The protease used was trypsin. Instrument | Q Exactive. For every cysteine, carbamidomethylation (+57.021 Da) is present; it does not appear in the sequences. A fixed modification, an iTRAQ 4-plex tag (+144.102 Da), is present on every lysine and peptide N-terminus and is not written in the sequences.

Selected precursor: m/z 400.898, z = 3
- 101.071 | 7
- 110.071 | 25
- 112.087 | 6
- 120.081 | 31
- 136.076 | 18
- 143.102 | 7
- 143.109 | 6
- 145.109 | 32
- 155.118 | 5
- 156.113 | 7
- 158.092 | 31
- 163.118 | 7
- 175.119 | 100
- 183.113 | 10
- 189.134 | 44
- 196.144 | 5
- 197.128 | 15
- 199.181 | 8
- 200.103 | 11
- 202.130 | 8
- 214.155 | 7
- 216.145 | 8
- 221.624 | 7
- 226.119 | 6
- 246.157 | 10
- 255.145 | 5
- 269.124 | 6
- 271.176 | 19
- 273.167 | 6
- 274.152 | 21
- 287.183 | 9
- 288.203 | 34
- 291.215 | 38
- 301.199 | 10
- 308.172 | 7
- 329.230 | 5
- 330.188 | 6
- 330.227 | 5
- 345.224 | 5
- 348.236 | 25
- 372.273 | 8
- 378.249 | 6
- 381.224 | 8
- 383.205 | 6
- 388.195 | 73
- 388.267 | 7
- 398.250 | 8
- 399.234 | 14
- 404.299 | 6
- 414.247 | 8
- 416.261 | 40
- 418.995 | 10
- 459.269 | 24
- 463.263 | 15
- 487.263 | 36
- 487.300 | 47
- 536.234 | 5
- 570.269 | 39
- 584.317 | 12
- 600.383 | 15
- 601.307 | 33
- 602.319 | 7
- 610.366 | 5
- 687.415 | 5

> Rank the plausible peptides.
* ENVNLAQIR	very high, 99%

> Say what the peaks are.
{"101.071": "immonium Q", "112.087": "immonium R-NH3", "145.109": "cleaved tag", "158.092": "y1-NH3", "175.119": "y1", "200.103": "int(AQ)", "246.157": "a1", "271.176": "y2-NH3", "274.152": "b1", "288.203": "y2", "388.195": "b2", "398.250": "y3-H2O", "399.234": "y3-NH3", "416.261": "y3", "459.269": "a3", "487.263": "b3", "487.300": "y4", "600.383": "y5", "601.307": "b4"}

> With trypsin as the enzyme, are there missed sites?
No.

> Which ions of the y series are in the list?
y1, y2, y3, y4 and y5.